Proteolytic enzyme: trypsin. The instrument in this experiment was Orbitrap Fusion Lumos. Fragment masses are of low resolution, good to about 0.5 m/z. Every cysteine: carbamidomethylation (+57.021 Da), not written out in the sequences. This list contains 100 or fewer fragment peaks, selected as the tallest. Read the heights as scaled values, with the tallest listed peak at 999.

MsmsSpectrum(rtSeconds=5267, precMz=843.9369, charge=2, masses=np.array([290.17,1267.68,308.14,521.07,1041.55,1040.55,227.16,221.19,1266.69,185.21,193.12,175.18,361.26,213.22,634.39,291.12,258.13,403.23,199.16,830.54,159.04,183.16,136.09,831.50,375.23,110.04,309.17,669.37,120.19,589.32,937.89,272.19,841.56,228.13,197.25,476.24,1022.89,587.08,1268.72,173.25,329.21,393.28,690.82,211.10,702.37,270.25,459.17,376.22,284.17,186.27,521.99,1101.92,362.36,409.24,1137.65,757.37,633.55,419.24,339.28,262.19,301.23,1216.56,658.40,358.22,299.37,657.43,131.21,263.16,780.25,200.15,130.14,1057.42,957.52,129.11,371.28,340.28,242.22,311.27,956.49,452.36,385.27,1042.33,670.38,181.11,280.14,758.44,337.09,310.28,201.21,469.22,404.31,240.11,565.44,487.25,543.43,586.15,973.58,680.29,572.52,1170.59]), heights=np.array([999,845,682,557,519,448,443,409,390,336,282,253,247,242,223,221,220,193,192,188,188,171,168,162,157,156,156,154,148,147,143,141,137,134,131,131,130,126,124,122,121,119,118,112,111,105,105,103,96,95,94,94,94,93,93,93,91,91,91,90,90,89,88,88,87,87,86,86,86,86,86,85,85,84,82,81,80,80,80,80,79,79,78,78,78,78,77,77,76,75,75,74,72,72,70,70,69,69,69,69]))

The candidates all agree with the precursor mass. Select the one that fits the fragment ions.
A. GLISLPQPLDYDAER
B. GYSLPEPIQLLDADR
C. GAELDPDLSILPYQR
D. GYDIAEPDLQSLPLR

Answer: B

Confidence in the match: 99%
Interpreted peaks: 175.18 -> y1 +R, 290.17 -> y2 +D, 361.26 -> y3 +A, 476.24 -> y4 +D, 589.32 -> y5 +L, 702.37 -> y6 +L, 830.54 -> y7 +Q, 1040.55 -> y9 +PI, 521.07 -> y9^2, 1266.69 -> y11 +PE, 221.19 -> b2 +GY, 308.14 -> b3 +S, 272.19 -> y2-H2O, 459.17 -> y4-NH3, 403.23 -> b4-H2O, 193.12 -> a2, 280.14 -> a3, 393.28 -> a4, 957.52 -> a9, 136.09 -> Y immonium, 404.31 -> b4-H2O iso1